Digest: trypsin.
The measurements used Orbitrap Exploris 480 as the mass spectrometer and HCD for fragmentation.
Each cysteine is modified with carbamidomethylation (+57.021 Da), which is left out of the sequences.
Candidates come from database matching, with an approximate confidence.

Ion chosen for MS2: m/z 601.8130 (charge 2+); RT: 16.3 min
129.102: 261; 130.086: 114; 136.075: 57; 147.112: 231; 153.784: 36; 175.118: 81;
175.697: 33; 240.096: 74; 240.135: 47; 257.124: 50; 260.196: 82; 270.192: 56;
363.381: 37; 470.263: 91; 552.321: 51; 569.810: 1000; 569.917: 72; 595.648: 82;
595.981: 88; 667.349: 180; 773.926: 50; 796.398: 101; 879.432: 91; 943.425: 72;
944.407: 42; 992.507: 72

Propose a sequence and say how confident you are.
1) RLPGQDEM[+15.9949]IK (confidence 99%)

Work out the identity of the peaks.
569.81 is prec-CH4SO²⁺ | 129.10 is y1-H2O | 147.11 is y1 | 667.35 is b6 | 130.09 is y1-NH3 | 796.40 is b7 | 879.43 is b8-CH4SO | 260.20 is y2 | 943.43 is b8 | 992.51 is b9-CH4SO | 270.19 is b2 | 552.32 is b5

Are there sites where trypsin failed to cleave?
1 missed: after R1.

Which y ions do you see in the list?
y1 and y2.